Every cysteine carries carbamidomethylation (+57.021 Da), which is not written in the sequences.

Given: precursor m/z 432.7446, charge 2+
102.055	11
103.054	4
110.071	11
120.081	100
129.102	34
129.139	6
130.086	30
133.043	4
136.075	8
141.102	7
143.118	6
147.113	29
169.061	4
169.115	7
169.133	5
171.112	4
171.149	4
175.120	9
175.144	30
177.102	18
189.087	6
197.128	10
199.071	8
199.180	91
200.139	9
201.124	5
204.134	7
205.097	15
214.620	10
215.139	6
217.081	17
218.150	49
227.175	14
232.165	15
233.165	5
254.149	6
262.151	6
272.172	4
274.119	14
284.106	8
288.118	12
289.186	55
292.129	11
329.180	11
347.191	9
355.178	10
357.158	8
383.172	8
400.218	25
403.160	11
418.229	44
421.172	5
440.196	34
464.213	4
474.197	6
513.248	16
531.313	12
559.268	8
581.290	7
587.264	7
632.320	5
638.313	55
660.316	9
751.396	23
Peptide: ILGFSEAK [high]
Modifications: none
Theoretical neutral mass: 863.4753 Da
Precursor mass error: -0.7 ppm
Cleavages seen: 6 of 7
Protein: NACHT, LRR and PYD domains-containing protein 3 (Nlrp3, Q8R4B8)
Position in protein: 366-373
Species: Mus musculus
Measured neutral mass: 863.475 Da
Residues the ladder does not order: F4-S5
Peak labels: 102.055 is Imm-E, 120.081 is Imm-F, 129.102 is y1-H2O, 130.086 is y1-NH3, 143.118 is LG-CO internal, 147.113 is y1, 171.112 is LG internal, 177.102 is GF-CO internal, 189.087 is SE-CO internal, 199.071 is SE-H2O internal, 199.180 is a2, 200.139 is y2-H2O, 201.124 is y2-NH3, 205.097 is GF internal, 217.081 is SE internal, 218.150 is y2, 227.175 is b2, 274.119 is GFS-H2O internal, 288.118 is SEA internal, 292.129 is GFS internal, 329.180 is y3-H2O, 347.191 is y3, 421.172 is GFSE internal, 581.290 is y5, 638.313 is y6, 751.396 is y7

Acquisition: The sample comes from Mus musculus. Cleavage enzyme: trypsin. Tandem mass spectra were obtained on Q Exactive HF by means of HCD fragmentation.